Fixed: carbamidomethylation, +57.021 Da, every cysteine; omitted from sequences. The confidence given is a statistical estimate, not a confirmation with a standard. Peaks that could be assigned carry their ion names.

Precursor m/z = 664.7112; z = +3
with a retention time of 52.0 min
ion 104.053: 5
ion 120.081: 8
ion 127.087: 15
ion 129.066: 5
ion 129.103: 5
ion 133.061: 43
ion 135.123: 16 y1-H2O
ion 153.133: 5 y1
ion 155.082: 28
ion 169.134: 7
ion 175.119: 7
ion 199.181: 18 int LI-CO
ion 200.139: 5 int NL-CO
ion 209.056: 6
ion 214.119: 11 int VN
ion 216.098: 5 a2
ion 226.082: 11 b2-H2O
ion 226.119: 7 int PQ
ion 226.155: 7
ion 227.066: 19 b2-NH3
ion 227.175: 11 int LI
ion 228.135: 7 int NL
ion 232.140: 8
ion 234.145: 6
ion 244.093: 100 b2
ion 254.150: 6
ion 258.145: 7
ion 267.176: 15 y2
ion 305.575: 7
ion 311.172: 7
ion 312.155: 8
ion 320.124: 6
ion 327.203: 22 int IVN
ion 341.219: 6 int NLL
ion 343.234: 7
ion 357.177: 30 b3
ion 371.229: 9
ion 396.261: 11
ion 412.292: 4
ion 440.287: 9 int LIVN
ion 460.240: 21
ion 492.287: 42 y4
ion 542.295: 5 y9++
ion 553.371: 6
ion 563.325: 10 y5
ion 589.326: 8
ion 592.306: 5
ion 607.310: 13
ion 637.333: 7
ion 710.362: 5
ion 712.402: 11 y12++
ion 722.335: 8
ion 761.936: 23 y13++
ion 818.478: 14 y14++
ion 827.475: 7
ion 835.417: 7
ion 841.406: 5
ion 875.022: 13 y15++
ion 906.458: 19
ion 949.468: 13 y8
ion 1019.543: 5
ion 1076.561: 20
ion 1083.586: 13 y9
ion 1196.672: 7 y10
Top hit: DQLIVNLLK[+6.0201]EEQAPQNK[+6.0201] - 99%
Monoisotopic mass: 1991.1090 Da; Precursor mass error: +1.4 ppm; Backbone bonds with an ion: 11 of 16; Protein match: L-lactate dehydrogenase A chain (Ldha, P06151); Precursor neutral mass: 1991.112 Da; Residues whose order the peaks leave open: D1-Q2, N6-L7, E10-Q12, P14-Q15

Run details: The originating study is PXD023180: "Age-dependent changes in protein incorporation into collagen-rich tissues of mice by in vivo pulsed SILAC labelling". In terms of species, the sample is from Mus musculus. The sample: treatment: pulsed SILAC heavy lysine diet. enzyme=trypsin. The spectra were recorded with HCD fragmentation.